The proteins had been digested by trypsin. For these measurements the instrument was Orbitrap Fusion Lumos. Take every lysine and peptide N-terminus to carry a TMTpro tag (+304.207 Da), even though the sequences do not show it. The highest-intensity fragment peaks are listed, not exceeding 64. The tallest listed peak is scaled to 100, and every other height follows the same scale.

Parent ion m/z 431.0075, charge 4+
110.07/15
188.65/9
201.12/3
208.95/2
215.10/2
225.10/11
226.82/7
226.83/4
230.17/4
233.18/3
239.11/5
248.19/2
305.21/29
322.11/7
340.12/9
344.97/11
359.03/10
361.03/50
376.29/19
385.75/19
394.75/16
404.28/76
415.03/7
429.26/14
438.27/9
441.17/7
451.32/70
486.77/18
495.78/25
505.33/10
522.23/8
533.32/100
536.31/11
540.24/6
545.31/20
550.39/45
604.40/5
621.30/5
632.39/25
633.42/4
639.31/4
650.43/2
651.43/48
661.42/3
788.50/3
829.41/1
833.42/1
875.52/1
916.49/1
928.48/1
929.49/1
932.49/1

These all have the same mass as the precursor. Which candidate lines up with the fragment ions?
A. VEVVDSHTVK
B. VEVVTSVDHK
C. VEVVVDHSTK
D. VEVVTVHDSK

A, peptide VEVVDSHTVK.

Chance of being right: 99%
Peaks accounted for: 451.32 is y1, 550.39 is y2, 651.43 is y3, 788.50 is y4, 394.75 is y4^2, 875.52 is y5, 438.27 is y5^2, 495.78 is y6^2, 545.31 is y7^2, 404.28 is b1, 533.32 is b2, 632.39 is b3, 633.42 is y3-18, 385.75 is y4-18^2, 429.26 is y5-18^2, 486.77 is y6-18^2, 536.31 is y7-18^2, 376.29 is a1, 505.33 is a2, 604.40 is a3, 201.12 is internal TV, 215.10 is internal VD, 225.10 is internal SH, 239.11 is internal HT, 322.11 is internal DSH-18, 340.12 is internal DSH, 441.17 is internal DSHT, 110.07 is imm. H, 305.21 is intact tag